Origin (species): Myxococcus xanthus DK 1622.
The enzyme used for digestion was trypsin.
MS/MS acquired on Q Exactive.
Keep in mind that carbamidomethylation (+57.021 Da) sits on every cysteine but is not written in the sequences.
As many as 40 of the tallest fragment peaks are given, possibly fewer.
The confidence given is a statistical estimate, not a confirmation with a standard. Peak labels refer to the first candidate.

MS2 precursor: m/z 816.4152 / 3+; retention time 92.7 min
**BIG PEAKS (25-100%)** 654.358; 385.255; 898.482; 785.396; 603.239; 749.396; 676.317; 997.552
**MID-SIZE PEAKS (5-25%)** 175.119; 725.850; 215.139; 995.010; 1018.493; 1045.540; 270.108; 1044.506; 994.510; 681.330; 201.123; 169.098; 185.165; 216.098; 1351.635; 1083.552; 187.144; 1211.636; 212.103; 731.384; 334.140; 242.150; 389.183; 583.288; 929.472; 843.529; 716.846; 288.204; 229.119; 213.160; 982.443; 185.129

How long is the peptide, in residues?
24 residues.

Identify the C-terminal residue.
It is arginine (R).

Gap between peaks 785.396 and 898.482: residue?
Observed difference: 113.086. Matching residue: leucine or isoleucine (L/I). Residue mass: 113.084.

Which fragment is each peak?
mz,ion
175.119,y1
288.204,y2
385.255,y3
654.358,y6
785.396,y7
898.482,y8
997.552,y9
1211.636,y11
749.396,b8
1018.493,b11
583.288,b12^2
1351.635,b14
676.317,b14^2
725.850,b15^2
731.384,b8-H2O
716.846,b15-H2O^2
242.150,a3
169.098,AP internal
185.165,VL-CO internal
201.123,IS internal
213.160,VL internal
270.108,PGD internal
334.140,DFA internal
603.239,PGDFAD internal

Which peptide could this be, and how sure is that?
ATPHISAAPGDFADVVLMPGDPLR [secure, 99%]